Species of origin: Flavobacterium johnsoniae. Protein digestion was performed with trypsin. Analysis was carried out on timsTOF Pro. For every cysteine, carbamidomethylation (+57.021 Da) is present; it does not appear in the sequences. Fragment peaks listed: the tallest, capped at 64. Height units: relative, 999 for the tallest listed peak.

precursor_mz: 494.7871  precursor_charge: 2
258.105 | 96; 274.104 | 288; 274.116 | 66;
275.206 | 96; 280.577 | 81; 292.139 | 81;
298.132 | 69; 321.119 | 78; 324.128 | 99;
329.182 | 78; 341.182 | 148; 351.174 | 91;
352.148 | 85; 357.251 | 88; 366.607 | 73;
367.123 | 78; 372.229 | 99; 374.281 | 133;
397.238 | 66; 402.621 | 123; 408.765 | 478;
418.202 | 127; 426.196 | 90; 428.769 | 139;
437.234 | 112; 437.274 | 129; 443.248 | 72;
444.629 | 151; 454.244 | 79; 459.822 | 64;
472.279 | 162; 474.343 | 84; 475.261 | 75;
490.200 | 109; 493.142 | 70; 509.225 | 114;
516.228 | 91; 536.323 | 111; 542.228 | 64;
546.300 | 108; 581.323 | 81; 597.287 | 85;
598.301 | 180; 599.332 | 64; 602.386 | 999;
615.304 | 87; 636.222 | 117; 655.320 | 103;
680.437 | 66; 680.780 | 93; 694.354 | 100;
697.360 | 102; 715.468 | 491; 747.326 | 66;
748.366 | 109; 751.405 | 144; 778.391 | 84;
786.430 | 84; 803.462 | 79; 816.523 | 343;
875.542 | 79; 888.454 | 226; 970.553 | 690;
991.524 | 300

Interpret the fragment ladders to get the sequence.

A neutral mass of 987.560 Da follows from the precursor at m/z 494.7871 with charge 2+.

Stepping through the y ions from the C-terminus, beginning from water plus a proton (19.018):
y2 275.206: +256.188 = maybe K + K
y3 374.281: +99.075 = V
y5 602.386: +228.105 = a gap, perhaps D + L/I, or E + V, or M + P, or N + N
y6 715.468: +113.082 = L/I
y7 816.523: +101.055 = T
Intact peptide (MH+) less the final y ion: 172.04 = a gap, perhaps D + G

b series | from N-terminus | start H+ (1.007):
b(n) 274.104: +273.097 = a gap, perhaps C(+57.02) + L/I, or S + W
b(n) 516.228: +242.124 = a gap, perhaps E + L/I, or K + N
b(n) 615.304: +99.076 = V
MH+ less water exceeds the last b ion by 355.25, corresponding to an open gap

b 516.228 plus y 602.386 differs from the neutral mass plus two protons by 129.04 = E

Reading, N- to C-terminus: <172.04>TLEVV<256.188> (unresolved stretches are given as masses). Read L as L or I.

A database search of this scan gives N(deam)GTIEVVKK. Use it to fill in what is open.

N(deam)G accounts for the 172.04 gap (calc. 172.048).
KK accounts for the 256.188 gap (calc. 256.190).
The whole peptide comes to 987.560 Da, against 987.560 measured.

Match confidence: secure
Matched peaks: 275.21 -> y2 +KK | 374.28 -> y3 +V | 602.39 -> y5 +EV | 715.47 -> y6 +I | 816.52 -> y7 +T | 408.77 -> y7²⁺ | 437.27 -> y8²⁺ +G | 274.10 -> b3 +N(deam)GT | 516.23 -> b5 +IE | 615.30 -> b6 +V | 357.25 -> y3-NH3 | 597.29 -> b6-H2O | 443.25 -> int(TIEV)